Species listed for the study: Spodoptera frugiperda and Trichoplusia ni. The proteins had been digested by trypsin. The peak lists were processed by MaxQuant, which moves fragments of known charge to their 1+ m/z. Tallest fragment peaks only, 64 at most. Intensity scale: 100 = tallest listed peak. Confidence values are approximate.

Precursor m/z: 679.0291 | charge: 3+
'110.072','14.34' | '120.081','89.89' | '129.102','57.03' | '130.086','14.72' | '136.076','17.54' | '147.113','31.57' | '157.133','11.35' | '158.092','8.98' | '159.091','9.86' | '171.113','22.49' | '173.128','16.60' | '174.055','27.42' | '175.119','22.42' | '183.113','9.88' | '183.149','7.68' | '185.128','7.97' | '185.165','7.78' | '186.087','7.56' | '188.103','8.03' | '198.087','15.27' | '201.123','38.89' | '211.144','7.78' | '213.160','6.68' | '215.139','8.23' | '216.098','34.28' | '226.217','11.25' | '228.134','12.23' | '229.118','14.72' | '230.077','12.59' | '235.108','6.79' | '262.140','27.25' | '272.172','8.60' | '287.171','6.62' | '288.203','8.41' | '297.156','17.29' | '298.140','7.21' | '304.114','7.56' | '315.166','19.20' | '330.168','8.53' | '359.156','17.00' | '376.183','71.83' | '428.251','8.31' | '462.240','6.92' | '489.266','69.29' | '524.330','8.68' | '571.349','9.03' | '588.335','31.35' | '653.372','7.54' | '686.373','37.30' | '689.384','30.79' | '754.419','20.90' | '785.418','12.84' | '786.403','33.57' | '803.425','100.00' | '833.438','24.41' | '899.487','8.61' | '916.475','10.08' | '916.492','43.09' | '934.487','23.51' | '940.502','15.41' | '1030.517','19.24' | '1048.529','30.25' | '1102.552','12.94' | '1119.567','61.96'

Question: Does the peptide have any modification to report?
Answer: No, there is none to report.

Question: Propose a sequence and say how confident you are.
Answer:
1) KLTVEDFTNAINTVINDK, probability 99%

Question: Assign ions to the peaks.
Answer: 803.425 y(7); 120.081 immonium F; 376.183 y(3); 489.266 y(4); 1119.567 b(10); 129.102 y(1)-H2O; 201.123 int. TV; 686.373 b(6); 216.098 int. TN; 786.403 y(7)-NH3; 147.113 y(1); 588.335 y(5); 689.384 y(6); 1048.529 b(9); 262.140 y(2); 833.438 b(7); 934.487 b(8); 1030.517 b(9)-H2O; 315.166 int. NTV; 297.156 int. NTV-H2O; 359.156 y(3)-NH3; 173.128 int. TV-CO; 198.087 int. TN-H2O; 130.086 y(1)-NH3; 229.118 int. VE; 785.418 y(7)-H2O; 230.077 int. ND; 228.134 int. IN; 157.133 int. AI-CO; 916.475 b(8)-H2O; 183.113 int. TV-H2O; 571.349 b(5); 158.092 int. NA-CO; 899.487 y(8)-NH3; 330.168 int. TVE; 428.251 int. INTV; 215.139 int. LT; 188.103 int. TN-CO; 185.128 int. AI; 185.165 int. VI-CO; 186.087 int. NA; 213.160 int. VI